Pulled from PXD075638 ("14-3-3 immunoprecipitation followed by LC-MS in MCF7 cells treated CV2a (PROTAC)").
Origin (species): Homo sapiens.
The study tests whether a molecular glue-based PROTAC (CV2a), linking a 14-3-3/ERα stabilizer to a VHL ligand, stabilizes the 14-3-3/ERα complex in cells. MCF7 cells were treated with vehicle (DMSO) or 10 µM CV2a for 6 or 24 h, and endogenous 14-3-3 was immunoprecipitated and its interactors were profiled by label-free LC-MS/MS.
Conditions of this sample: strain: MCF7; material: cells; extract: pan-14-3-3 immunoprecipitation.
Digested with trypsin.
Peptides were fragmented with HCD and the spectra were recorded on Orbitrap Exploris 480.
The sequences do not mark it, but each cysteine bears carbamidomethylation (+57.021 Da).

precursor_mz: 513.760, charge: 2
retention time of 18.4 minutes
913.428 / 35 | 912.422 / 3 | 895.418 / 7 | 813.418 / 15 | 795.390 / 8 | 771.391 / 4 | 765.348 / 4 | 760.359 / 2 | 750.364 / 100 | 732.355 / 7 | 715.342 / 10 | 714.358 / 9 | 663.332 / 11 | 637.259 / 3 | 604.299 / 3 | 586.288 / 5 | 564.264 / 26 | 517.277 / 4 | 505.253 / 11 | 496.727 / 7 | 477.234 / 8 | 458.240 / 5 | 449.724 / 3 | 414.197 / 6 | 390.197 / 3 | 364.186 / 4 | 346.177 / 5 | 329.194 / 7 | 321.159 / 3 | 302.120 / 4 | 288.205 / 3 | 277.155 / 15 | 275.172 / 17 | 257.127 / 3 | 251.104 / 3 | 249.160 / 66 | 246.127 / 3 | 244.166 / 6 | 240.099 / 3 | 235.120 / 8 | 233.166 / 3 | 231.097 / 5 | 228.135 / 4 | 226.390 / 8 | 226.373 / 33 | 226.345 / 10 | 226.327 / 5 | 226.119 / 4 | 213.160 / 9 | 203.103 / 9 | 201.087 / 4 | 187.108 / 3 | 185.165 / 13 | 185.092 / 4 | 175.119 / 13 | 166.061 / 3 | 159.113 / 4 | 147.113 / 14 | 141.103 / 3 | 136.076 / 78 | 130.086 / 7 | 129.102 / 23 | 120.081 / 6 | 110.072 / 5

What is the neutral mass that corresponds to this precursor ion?
Neutral mass = 2 × (m/z − 1.00728) = 1025.505 Da.

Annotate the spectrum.
147.113 -> y1 | 275.172 -> y3 | 390.197 -> y4 | 477.234 -> y5 | 564.264 -> y6 | 663.332 -> y7 | 750.364 -> y8 | 913.428 -> y9 | 277.155 -> b2 | 364.186 -> b3 | 129.102 -> y1-H2O | 130.086 -> y1-NH3 | 732.355 -> y8-H2O | 895.418 -> y9-H2O | 346.177 -> b3-H2O | 249.160 -> a2 | 159.113 -> internal SV-CO | 187.108 -> internal SV | 251.104 -> internal YS | 136.076 -> imm(Y)

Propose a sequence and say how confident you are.
IYSVSSDGAK (prob. 0.99)

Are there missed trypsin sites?
Missed sites: 0.